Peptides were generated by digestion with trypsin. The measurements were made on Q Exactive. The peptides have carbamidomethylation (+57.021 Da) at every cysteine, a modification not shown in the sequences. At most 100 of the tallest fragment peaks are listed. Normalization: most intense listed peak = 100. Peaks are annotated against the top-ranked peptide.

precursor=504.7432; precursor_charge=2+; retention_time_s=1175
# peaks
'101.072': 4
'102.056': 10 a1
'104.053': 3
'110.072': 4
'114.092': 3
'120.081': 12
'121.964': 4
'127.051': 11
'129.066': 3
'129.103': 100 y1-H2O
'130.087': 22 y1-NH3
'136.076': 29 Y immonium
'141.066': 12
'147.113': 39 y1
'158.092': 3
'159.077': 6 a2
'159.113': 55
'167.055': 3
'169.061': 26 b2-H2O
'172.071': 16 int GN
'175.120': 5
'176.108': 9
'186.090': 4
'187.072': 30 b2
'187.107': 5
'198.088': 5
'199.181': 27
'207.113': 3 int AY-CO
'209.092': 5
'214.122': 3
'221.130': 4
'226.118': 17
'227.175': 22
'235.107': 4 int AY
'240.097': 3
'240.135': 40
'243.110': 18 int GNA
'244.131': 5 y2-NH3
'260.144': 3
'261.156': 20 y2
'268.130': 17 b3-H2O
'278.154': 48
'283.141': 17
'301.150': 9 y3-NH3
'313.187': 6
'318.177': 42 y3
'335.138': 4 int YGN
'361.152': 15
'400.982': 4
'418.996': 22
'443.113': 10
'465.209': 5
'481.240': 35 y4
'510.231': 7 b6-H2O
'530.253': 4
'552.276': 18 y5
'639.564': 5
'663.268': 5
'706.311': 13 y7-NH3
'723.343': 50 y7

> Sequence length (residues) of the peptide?
10 residues in total.

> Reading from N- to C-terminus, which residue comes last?
That is lysine (K).

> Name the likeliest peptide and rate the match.
#1 EGVGNAYGNK	99%

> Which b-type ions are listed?
b2.

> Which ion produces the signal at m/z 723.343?
The ion y7 gives the peak at m/z 723.343; it corresponds to the last 7 residues (GNAYGNK), charge 1+.

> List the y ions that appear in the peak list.
y1, y2, y3, y4, y5 and y7.

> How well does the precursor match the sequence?
Computed m/z 504.7409, giving +4.6 ppm error.